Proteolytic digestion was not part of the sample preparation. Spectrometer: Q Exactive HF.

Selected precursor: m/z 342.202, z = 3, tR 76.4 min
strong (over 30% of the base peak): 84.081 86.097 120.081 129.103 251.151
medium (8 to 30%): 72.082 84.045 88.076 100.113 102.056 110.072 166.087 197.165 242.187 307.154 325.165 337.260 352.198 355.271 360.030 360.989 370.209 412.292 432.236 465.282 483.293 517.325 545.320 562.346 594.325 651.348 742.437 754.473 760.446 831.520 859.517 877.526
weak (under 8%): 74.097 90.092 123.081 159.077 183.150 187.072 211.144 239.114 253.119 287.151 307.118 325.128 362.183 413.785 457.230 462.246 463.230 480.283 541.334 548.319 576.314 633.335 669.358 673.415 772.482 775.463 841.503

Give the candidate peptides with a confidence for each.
{"FRAGLKVSF": 0.95}

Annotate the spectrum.
y1 +F (166.087); y2 +S (253.119); y4 +KV (480.283); y8 (877.526); b4 (432.236); b5 +L (545.320); b6 +K (673.415); b7 +V (772.482); b8 +S (859.517); b2-NH3 (287.151); b7-H2O (754.473); b8-H2O (841.503); a5 (517.325); a8 (831.520); imm(V) (72.082); imm(K-NH3) (84.081); imm(L/I) (86.097); imm(F) (120.081)
Apparently also in the isolation window: KLLGELHTL (3+), giving b2 (242.187); b3 (355.271); y3 (370.209); b4 (412.292); y4 (483.293); b5 (541.334); y6 (669.358)